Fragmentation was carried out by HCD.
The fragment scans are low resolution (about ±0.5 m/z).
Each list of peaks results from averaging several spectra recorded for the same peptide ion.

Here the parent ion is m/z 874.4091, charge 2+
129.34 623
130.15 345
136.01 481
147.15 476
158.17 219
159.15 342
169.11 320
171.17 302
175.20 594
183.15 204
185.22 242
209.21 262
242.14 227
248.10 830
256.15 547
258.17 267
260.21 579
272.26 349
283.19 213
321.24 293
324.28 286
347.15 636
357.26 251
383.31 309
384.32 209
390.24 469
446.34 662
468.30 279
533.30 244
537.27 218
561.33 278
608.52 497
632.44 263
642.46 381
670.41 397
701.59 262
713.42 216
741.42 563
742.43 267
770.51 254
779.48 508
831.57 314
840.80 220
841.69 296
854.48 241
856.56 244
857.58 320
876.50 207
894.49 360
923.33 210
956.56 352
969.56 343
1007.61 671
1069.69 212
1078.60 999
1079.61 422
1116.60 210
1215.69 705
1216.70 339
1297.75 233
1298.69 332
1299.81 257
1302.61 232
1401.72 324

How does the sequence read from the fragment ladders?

The precursor appears at m/z 874.4091 with charge 2+; its neutral mass is 1746.804 Da.

The y-ion series, read from the C-terminus, with a start of 19.018 (water plus a proton):
y1 147.15: +128.13 = K/Q
y2 260.21: +113.06 = L/I
y ion 446.34: +186.13 = possibly W, or A + D, or E + G, or S + V (order not shown)
y ion 561.33: +114.99 = D
y ion 632.44: +71.11 = A
y ion 779.48: +147.04 = F
y ion 894.49: +115.01 = D
y ion 1007.61: +113.12 = L/I
y ion 1078.60: +70.99 = A
y ion 1215.69: +137.09 = H
y ion 1401.72: +186.03 = W
Difference between MH+ and the last y ion: 346.09 = an unread stretch

b series, N-terminal residue first, counted from a proton (1.007):
b ion 248.10: +247.09 = an unread stretch
b ion 347.15: +99.05 = V
b ion 533.30: +186.15 = W
b ion 670.41: +137.11 = H
b ion 741.42: +71.01 = A
b ion 854.48: +113.06 = L/I
b ion 969.56: +115.08 = D
b ion 1116.60: +147.04 = F
b ion 1302.61: +186.01 = possibly W, or A + D, or E + G, or S + V (order not shown)

So far the sequence reads [gap 247.09]VWHALDFAD[gap 186.13]L(K/Q), with masses in place of the unread parts. Any L could be I.

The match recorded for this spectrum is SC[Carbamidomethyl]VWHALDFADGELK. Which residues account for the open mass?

247.09 = SC[Carbamidomethyl] (calculated 247.063)
186.13 = GE (calculated 186.064)
Calculated mass 1746.804 Da; observed 1746.804 Da.

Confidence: 99%
Fragment assignments: 147.15 [y1], 260.21 [y2], 446.34 [y4], 561.33 [y5], 632.44 [y6], 779.48 [y7], 390.24 [y7(2+)], 894.49 [y8], 1007.61 [y9], 1078.60 [y10], 1215.69 [y11], 608.52 [y11(2+)], 1401.72 [y12], 701.59 [y12(2+)], 248.10 [b2], 347.15 [b3], 533.30 [b4], 670.41 [b5], 741.42 [b6], 854.48 [b7], 969.56 [b8], 1116.60 [b9], 1302.61 [b11], 876.50 [y8-18], 713.42 [a6], 159.15 [immonium W], 742.43 [b6+i], 1079.61 [y10+i], 1216.70 [y11+i]